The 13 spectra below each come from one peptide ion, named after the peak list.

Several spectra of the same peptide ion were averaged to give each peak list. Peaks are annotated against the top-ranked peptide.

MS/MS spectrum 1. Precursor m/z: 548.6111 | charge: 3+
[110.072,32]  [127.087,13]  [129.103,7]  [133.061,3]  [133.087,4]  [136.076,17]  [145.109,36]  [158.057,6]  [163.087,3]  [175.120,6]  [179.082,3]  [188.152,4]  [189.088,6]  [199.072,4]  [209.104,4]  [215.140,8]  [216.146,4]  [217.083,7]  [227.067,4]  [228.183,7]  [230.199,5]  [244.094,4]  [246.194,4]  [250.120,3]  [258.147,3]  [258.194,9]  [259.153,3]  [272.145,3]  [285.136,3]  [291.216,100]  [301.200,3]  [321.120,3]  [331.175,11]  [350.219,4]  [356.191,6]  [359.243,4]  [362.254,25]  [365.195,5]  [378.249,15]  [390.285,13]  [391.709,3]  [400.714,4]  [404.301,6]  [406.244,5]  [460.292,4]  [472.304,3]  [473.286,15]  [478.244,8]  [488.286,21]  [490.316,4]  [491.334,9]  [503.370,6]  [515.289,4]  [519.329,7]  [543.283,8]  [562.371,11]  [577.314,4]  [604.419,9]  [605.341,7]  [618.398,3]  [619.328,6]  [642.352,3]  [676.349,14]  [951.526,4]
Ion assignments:
- 145.109: cleaved tag
- 230.199: a1
- 258.194: b1
- 291.216: y1
- 359.243: b2
- 362.254: y2
- 460.292: a3
- 472.304: y3-H2O
- 473.286: y3-NH3
- 488.286: b3
- 490.316: y3
- 605.341: y4
- 619.328: b4
- 676.349: b5
Likeliest peptide: [+144.1021]-ITEMGFSEDQAK[+144.1021]
Estimated probability: 0.99
Competing matches: none found
Molecular formula: C65[13C]6H114N16[15N]2O24S

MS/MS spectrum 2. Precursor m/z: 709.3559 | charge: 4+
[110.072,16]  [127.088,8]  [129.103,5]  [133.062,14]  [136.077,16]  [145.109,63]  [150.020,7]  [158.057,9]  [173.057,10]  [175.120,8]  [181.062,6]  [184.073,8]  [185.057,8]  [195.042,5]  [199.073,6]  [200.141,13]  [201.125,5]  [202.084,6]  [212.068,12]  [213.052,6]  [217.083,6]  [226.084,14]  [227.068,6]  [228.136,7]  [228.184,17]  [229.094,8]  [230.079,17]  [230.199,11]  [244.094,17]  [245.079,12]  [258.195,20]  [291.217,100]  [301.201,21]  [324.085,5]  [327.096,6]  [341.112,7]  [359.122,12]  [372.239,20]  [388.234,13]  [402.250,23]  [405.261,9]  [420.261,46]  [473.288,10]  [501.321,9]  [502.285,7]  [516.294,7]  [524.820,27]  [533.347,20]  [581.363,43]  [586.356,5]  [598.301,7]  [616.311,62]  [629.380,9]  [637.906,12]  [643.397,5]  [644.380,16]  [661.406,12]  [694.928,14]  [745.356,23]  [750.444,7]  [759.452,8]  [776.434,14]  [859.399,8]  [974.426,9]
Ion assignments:
- 145.109: cleaved tag
- 200.141: int. NI-CO
- 202.084: int. ND-CO
- 217.083: int. ED-CO
- 226.084: int. NE-H2O
- 227.068: int. ED-H2O
- 228.136: int. NI
- 229.094: int. NN
- 230.079: int. ND
- 230.199: a1
- 244.094: int. NE
- 245.079: int. ED
- 258.195: b1
- 291.217: y1
- 341.112: int. NED-H2O
- 359.122: int. NED
- 372.239: b2
- 388.234: int. K[+144.1021]D
- 402.250: y2-H2O
- 420.261: y2
- 473.288: a3
- 501.321: int. LK[+144.1021]D
- 516.294: int. K[+144.1021]DQ
- 524.820: y6++
- 533.347: y3
- 581.363: y7++
- 598.301: b4-H2O
- 616.311: b4
- 629.380: int. LK[+144.1021]DQ
- 637.906: y8++
- 643.397: y4-H2O
- 644.380: y4-NH3
- 661.406: y4
- 694.928: y9++
- 745.356: b5
- 750.444: y10-H2O++
- 759.452: y10++
- 776.434: y5
- 859.399: b6
- 974.426: b7
Likeliest peptide: [+144.1021]-INEDENDNNDENILK[+144.1021]DQIEK[+144.1021]
Estimated probability: 0.99
Competing matches: none found
Molecular formula: C109[13C]9H192N31[15N]3O46

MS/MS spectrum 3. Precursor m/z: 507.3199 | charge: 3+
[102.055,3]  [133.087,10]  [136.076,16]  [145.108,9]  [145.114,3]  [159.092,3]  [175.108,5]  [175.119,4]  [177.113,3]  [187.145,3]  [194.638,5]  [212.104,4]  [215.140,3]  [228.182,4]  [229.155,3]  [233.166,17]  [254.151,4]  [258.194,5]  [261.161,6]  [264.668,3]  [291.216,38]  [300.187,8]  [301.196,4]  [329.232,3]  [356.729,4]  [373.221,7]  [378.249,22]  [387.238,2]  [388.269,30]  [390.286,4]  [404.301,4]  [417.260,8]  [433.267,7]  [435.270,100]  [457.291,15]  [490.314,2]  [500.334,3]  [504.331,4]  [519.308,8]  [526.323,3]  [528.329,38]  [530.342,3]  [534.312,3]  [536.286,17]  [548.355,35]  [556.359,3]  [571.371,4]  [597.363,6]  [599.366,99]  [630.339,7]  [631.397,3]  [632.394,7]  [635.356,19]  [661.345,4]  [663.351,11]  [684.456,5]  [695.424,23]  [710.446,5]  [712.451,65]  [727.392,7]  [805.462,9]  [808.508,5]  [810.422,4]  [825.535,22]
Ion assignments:
- 145.108: cleaved tag
- 233.166: int. LF-CO
- 258.194: b1
- 261.161: int. LF
- 291.216: y1
- 329.232: b2
- 378.249: y2
- 417.260: y3-H2O
- 435.270: y3
- 457.291: b3
- 500.334: a4
- 528.329: b4
- 530.342: y4-H2O
- 548.355: y4
- 571.371: a5
- 599.366: b5
- 684.456: a6
- 695.424: y5
- 712.451: b6
- 808.508: y6
- 825.535: b7
Likeliest peptide: [+144.1021]-LAQAAILFIGSK[+144.1021]
Estimated probability: 0.99
Competing matches: none found
Molecular formula: C66[13C]6H122N16[15N]2O17
Taxon: Plasmodium falciparum

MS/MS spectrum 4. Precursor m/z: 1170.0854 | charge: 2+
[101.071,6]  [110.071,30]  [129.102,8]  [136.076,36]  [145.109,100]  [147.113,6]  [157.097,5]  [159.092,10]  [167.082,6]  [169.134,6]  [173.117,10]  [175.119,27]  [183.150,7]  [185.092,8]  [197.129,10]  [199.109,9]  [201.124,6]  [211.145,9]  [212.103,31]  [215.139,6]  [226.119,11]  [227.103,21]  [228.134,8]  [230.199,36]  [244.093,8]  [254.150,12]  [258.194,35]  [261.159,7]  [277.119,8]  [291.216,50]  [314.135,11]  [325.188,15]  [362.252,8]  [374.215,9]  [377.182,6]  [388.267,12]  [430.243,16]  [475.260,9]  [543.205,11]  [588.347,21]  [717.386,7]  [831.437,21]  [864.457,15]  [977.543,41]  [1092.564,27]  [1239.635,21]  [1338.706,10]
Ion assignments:
- 145.109: cleaved tag
- 175.119: y1
- 230.199: a1
- 258.194: b1
- 314.135: int. PES
- 374.215: y4
- 475.260: y5
- 543.205: int. PESGGD
- 588.347: y6
- 717.386: y7
- 864.457: y8
- 977.543: y9
- 1092.564: y10
- 1239.635: y11
- 1338.706: y12
Likeliest peptide: [+144.1021]-IPESGGDNSVFDIFELTGAAR
Estimated probability: 0.99
Competing matches: none found
Molecular formula: C100[13C]3H159N26[15N]O35

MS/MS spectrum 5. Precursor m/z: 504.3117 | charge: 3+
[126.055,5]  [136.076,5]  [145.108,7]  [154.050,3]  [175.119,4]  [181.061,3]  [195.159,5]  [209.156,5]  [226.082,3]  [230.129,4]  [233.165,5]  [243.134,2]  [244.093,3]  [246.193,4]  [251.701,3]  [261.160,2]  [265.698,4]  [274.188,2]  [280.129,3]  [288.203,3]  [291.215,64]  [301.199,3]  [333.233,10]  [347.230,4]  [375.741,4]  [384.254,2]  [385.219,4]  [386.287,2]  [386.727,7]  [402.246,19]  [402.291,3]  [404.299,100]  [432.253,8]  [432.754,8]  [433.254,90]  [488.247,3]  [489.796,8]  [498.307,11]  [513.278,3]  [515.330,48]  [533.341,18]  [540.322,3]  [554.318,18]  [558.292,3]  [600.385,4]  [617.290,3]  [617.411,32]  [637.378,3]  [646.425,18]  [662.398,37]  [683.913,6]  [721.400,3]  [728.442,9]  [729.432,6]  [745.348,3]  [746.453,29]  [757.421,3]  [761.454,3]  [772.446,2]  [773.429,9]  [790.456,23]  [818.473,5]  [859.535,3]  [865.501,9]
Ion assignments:
- 136.076: immonium Y
- 145.108: cleaved tag
- 209.156: b1++
- 243.134: int. LE
- 265.698: b2++
- 274.188: y1-NH3
- 291.215: y1
- 347.230: b3++
- 375.741: b4++
- 386.287: y2-H2O
- 404.299: y2
- 433.254: b5++
- 489.796: b6++
- 498.307: prec-H2O+++
- 515.330: y3-H2O
- 533.341: y3
- 554.318: b7++
- 646.425: y4
- 761.454: y5
- 818.473: y6
- 865.501: b5
Likeliest peptide: [+144.1021]-K[+144.1021]LYGDLEIK[+144.1021]
Estimated probability: 0.99
Competing matches: none found
Molecular formula: C62[13C]9H119N14[15N]3O18

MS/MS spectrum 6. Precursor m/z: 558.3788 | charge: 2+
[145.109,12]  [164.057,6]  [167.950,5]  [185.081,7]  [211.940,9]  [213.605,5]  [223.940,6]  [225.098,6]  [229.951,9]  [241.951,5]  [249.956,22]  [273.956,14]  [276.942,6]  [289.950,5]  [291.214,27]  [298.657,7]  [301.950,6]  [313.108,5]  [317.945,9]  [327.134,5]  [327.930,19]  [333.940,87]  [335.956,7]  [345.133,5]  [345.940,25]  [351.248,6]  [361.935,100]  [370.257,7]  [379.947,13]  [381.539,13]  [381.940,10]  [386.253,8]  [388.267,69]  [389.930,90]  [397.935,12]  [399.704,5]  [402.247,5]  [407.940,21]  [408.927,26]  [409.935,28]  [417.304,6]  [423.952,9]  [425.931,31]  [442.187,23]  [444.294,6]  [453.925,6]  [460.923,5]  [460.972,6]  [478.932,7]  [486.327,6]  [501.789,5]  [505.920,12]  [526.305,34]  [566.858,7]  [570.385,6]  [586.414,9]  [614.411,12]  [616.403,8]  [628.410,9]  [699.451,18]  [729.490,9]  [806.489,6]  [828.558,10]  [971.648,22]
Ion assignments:
- 145.109: cleaved tag
- 417.304: b1
- 616.403: b4
- 628.410: y6
- 699.451: y7
- 729.490: b5
- 828.558: b6
Likeliest peptide: [+144.1021]-K[+144.1021]AAGIVLR
Estimated probability: 0.90
Competing matches: none found
Molecular formula: C45[13C]6H94N14[15N]2O11

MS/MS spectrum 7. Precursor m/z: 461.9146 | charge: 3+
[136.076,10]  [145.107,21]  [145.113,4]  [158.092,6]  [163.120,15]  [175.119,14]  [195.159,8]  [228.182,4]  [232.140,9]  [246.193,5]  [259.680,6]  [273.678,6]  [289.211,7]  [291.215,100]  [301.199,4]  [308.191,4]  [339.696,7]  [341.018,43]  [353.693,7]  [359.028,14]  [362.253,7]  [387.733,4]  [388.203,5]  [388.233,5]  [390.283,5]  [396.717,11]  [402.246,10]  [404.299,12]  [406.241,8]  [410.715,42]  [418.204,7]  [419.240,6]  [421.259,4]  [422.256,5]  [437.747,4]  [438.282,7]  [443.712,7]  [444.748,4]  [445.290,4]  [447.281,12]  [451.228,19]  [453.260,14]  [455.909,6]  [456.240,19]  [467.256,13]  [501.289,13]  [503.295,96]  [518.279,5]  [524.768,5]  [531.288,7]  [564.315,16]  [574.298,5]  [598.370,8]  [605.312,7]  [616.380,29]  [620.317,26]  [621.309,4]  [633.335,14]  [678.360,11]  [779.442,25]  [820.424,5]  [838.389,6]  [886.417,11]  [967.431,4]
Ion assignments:
- 145.107: cleaved tag
- 158.092: y1-NH3
- 175.119: y1
- 273.678: b2++
- 353.693: b3++
- 410.715: b4++
- 451.228: y3
- 455.909: prec-H2O+++
- 456.240: prec-NH3+++
- 467.256: b5++
- 564.315: y4
- 605.312: b7++
- 678.360: y5
- 820.424: b4
- 838.389: y6
- 967.431: y7
Likeliest peptide: [+144.1021]-K[+144.1021]EC[+57.0215]NLFER
Estimated probability: 0.99
Competing matches: none found
Molecular formula: C54[13C]6H98N16[15N]2O17S

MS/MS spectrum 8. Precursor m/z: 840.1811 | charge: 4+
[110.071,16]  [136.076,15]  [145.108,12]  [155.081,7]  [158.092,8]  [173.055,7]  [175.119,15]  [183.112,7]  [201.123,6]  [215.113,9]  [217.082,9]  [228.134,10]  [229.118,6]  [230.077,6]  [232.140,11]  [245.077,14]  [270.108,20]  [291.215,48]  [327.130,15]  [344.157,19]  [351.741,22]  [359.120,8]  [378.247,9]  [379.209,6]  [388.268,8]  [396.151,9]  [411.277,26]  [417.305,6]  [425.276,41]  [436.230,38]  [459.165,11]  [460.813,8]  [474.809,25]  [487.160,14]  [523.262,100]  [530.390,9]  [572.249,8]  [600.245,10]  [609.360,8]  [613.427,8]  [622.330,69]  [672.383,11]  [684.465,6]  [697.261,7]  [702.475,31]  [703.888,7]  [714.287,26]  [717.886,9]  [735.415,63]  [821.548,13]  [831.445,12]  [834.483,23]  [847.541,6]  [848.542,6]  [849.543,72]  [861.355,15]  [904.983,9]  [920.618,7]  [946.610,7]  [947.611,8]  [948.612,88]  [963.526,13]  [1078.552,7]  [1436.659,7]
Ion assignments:
- 145.108: cleaved tag
- 155.081: int. PG
- 158.092: y1-NH3
- 173.055: int. GD
- 175.119: y1
- 201.123: int. ID-CO
- 215.113: y2-NH3
- 217.082: int. DE-CO
- 228.134: int. LN
- 229.118: int. ID
- 230.077: int. ND
- 232.140: y2
- 245.077: int. DE
- 270.108: int. PGD
- 327.130: int. PGDG
- 351.741: b4++
- 359.120: int. DEN
- 379.209: y3
- 417.305: b1
- 425.276: b5++
- 436.230: y4
- 474.809: b6++
- 487.160: int. PGDGC[+57.0215]
- 523.262: y5
- 530.390: b2
- 600.245: int. PGDGC[+57.0215]L
- 609.360: b9++
- 613.427: b3-H2O
- 622.330: y6
- 684.465: b4-H2O
- 702.475: b4
- 717.886: b11++
- 735.415: y7
- 821.548: a5
- 831.445: b13++
- 834.483: y8
- 849.543: b5
- 904.983: b14++
- 920.618: a6
- 948.612: b6
- 963.526: y9
- 1078.552: y10
- 1436.659: y13
Likeliest peptide: [+144.1021]-K[+144.1021]ITAFVPGDGC[+57.0215]LNFIDENDEVLVSGFGR
Estimated probability: 0.99
Competing matches: none found
Molecular formula: C144[13C]6H233N37[15N]2O46S

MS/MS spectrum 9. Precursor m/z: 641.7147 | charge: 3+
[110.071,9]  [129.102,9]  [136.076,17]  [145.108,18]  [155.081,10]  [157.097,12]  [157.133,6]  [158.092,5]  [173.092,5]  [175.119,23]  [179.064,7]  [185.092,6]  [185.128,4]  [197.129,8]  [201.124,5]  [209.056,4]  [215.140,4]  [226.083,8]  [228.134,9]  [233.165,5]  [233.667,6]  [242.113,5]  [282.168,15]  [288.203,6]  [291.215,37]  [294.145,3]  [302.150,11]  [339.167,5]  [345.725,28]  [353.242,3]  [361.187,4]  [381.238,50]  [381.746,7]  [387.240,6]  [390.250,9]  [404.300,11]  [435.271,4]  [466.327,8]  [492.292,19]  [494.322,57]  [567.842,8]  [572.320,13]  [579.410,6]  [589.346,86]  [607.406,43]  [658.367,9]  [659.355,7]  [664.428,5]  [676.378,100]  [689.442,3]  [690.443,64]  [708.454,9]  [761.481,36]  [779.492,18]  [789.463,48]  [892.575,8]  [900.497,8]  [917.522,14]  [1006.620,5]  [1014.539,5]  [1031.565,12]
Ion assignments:
- 110.071: immonium H
- 145.108: cleaved tag
- 155.081: int. PG
- 157.097: int. SP-CO
- 157.133: int. AL-CO
- 158.092: y1-NH3
- 173.092: int. TA
- 175.119: y1
- 185.092: int. SP
- 185.128: int. AL
- 197.129: int. LT-H2O
- 201.124: int. LS
- 215.140: int. LT
- 228.134: int. LN
- 242.113: int. SPG
- 282.168: b1
- 288.203: y2
- 302.150: int. PGF
- 345.725: b5-H2O++
- 353.242: a2
- 381.238: b2
- 390.250: b6++
- 435.271: y3
- 466.327: a3
- 492.292: y4
- 494.322: b3
- 567.842: b9++
- 572.320: y5-NH3
- 579.410: a4
- 589.346: y5
- 607.406: b4
- 658.367: y6-H2O
- 659.355: y6-NH3
- 676.378: y6
- 690.443: b5-H2O
- 708.454: b5
- 761.481: b6-H2O
- 779.492: b6
- 789.463: y7
- 892.575: b7
- 900.497: y8-NH3
- 917.522: y8
- 1006.620: b8
- 1014.539: y9-NH3
- 1031.565: y9
Likeliest peptide: [+144.1021]-HVILTALNQLSPGFIR
Estimated probability: 0.99
Competing matches: none found
Molecular formula: C86[13C]3H147N24[15N]O22

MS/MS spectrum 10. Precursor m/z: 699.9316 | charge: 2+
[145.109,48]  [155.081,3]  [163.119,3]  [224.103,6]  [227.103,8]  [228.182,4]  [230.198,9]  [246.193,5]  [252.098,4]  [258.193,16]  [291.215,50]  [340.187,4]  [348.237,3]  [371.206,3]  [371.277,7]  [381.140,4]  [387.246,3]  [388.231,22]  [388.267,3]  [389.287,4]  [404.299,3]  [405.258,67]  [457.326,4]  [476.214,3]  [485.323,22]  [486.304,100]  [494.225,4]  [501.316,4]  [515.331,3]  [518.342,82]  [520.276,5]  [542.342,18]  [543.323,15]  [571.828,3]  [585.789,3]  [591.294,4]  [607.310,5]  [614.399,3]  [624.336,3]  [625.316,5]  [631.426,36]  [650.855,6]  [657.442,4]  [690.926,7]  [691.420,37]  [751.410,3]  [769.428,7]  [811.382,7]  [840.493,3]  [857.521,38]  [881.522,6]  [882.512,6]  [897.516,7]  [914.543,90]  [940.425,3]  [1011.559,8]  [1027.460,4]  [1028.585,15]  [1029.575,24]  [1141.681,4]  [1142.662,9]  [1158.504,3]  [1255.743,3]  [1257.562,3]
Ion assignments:
- 145.109: cleaved tag
- 155.081: int. GP
- 227.103: int. PE
- 230.198: a1
- 258.193: b1
- 291.215: y1
- 340.187: int. PEI
- 371.277: b2
- 387.246: y2-H2O
- 388.231: y2-NH3
- 405.258: y2
- 457.326: a3
- 485.323: b3
- 501.316: y3-NH3
- 518.342: y3
- 542.342: b4
- 614.399: y4-NH3
- 631.426: y4
- 690.926: prec-H2O++
- 691.420: prec-NH3++
- 751.410: b6-NH3
- 840.493: y6-NH3
- 857.521: y6
- 881.522: b7
- 882.512: b7 isotope
- 897.516: y7-NH3
- 914.543: y7
- 1011.559: y8-NH3
- 1028.585: y8
Likeliest peptide: [+144.1021]-IINGPEILNK[+144.1021]
Estimated probability: 0.99
Competing matches: none found
Molecular formula: C58[13C]6H111N15[15N]2O17

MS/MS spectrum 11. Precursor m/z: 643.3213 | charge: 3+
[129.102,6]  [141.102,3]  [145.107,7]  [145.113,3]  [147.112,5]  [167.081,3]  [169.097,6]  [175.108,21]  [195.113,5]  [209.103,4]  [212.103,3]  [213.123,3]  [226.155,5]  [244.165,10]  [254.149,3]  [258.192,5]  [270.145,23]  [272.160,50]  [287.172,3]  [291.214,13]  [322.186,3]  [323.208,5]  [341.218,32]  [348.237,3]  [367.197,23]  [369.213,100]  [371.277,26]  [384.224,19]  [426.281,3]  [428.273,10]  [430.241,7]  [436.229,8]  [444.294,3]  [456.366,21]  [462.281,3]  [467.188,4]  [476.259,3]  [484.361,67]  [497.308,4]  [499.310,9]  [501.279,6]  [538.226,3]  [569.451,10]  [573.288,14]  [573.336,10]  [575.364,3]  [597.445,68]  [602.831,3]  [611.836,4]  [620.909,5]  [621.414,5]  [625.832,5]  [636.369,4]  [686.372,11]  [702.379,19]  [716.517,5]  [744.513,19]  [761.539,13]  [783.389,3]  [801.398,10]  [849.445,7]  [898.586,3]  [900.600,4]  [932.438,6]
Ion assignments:
- 145.107: cleaved tag
- 258.192: b1
- 322.186: y2
- 426.281: b3-H2O
- 436.229: y3
- 444.294: b3
- 573.288: y4
- 573.336: b4
- 686.372: y5
- 702.379: b5
- 783.389: y6-H2O
- 801.398: y6
- 849.445: b6
- 932.438: y7
Likeliest peptide: [+144.1021]-LSVEEFFMDLHNFR
Estimated probability: 0.90
Competing matches: none found
Molecular formula: C86[13C]3H130N21[15N]O24S

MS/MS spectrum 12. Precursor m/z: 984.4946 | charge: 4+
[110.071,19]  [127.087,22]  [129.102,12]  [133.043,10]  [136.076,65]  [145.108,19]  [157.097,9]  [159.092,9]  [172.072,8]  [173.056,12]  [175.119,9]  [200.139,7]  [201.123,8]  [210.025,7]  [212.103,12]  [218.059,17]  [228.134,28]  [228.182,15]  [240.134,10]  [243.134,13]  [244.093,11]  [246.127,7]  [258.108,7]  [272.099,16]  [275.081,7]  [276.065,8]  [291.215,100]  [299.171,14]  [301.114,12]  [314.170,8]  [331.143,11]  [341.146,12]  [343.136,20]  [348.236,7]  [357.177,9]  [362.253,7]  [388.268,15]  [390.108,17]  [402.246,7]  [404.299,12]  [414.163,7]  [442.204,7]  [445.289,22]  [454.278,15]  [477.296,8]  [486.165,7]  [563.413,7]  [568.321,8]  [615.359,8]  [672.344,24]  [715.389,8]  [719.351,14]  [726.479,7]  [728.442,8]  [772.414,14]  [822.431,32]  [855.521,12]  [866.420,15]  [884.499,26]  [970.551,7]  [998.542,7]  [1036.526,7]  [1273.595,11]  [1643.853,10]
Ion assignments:
- 133.043: immonium C(cam)
- 136.076: immonium Y
- 145.108: cleaved tag
- 291.215: y1
- 301.114: int. NGE
- 314.170: int. IEA
- 331.143: int. LGC[+57.0215]
- 390.108: int. NC[+57.0215]D
- 414.163: int. PNSD
- 454.278: y2
- 672.344: b5
- 726.479: y3
- 822.431: y11++
- 855.521: y4
- 884.499: b7
- 970.551: y5
- 998.542: b8
- 1273.595: b10
- 1643.853: y11
Likeliest peptide: [+144.1021]-LNNGEVINC[+57.0215]DYVIEALGC[+57.0215]IPNSDFLDEK[+144.1021]YK[+144.1021]
Estimated probability: 0.90
Competing matches: none found
Molecular formula: C165[13C]9H272N41[15N]3O55S2

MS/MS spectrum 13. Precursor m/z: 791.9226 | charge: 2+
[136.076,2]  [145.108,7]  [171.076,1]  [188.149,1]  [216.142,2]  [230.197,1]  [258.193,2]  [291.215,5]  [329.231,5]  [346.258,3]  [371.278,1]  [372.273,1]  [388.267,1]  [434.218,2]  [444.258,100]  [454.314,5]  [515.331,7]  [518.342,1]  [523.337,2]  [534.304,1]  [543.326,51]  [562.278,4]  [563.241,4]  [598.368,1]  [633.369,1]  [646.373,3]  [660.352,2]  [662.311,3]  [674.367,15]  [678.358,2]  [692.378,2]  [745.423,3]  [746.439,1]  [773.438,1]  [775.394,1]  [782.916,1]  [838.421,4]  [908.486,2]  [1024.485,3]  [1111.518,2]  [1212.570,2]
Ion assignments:
- 136.076: immonium Y
- 145.108: cleaved tag
- 230.197: a1
- 258.193: b1
- 371.278: b2
- 434.218: y4
- 454.314: b3-H2O
- 562.278: y5
- 598.368: b5-H2O
- 745.423: b6
- 746.439: b6 isotope
- 782.916: prec-H2O++
- 838.421: y7
- 908.486: b7
- 1024.485: y9
- 1111.518: y10
- 1212.570: y11
Likeliest peptide: [+144.1021]-LITSGEYIQMAGR
Estimated probability: 0.90
Competing matches: none found
Molecular formula: C66[13C]3H115N18[15N]O21S

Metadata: Sample: Plasmodium falciparum. The experiment used HCD for fragmentation.